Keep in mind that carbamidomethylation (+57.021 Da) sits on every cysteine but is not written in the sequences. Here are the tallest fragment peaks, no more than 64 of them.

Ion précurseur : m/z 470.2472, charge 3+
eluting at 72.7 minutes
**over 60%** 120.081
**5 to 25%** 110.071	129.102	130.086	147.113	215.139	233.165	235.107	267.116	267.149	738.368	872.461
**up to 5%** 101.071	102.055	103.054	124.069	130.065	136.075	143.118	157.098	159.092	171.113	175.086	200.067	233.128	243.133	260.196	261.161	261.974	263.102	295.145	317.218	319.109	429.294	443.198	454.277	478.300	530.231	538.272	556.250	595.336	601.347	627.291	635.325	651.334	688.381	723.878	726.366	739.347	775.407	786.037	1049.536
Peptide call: FFIEPSSFHAVK
Chance of being right: 0.99
PTMs: none
Molecular formula: C69H97N15O17
Mass error: +0.8 ppm
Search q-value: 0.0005
Source protein: Homoserine kinase (thrB, O25690)
Residues the ladder does not order: I3-E4, A10-V11
What each peak is: immonium E at 102.055, immonium H at 110.071, immonium F at 120.081, y1-18 at 129.102, y1-17 at 130.086, int. AV-28 at 143.118, y1 at 147.113, int. AV at 171.113, int. IE-28 at 215.139, int. FI-28 at 233.165, int. SF at 235.107, int. IE at 243.133, int. FI at 261.161, a2 at 267.149, b2 at 295.145, y3 at 317.218, y4 at 454.277, int. PSSFH at 556.250, y5 at 601.347, int. PSSFHA at 627.291, y6 at 688.381, y7 at 775.407, y8 at 872.461

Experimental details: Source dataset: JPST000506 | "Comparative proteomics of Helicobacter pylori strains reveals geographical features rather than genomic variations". Sample details: organism: Helicobacter pylori. Proteins were digested with trypsin.